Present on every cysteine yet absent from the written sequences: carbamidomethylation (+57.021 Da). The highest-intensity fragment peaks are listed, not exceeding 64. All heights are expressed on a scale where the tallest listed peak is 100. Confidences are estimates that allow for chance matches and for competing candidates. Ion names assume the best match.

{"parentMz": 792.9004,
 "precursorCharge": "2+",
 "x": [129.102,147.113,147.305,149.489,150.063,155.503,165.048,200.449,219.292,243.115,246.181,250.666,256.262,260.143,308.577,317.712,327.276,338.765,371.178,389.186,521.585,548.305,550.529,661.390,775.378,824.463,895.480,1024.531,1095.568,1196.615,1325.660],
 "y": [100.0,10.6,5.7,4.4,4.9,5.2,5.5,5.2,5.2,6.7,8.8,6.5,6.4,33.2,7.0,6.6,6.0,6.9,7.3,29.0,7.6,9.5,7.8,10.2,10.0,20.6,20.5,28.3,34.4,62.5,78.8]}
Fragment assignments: 147.113 = y1, 246.181 = y2, 548.305 = y5, 661.390 = y6, 1024.531 = y9, 1095.568 = y10, 1196.615 = y11, 1325.660 = y12, 260.143 = b2, 389.186 = b3, 129.102 = y1-18, 243.115 = b2-17, 371.178 = b3-18
Shortlist:
1. MKETAEAYLNTSVK [secure]
Mods: none
Precursor error: -0.2 ppm
Cleavages seen: 8 of 13
Observed mass: 1583.786 Da

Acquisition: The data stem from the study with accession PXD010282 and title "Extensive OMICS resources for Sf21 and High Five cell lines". Species listed for the study: Spodoptera frugiperda and Trichoplusia ni. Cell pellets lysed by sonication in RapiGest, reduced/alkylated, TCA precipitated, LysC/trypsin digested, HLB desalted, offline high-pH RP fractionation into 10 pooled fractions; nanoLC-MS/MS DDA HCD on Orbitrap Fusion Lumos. Sample conditions: strain: High Five; material: cells; extract: tryptic peptides, high pH reversed-phase prefractionated; method: MaxQuant Andromeda peak list, HCD FTMS. Proteolysis was carried out with trypsin. Fragment peaks have been charge-reduced to 1+ wherever their charge could be determined.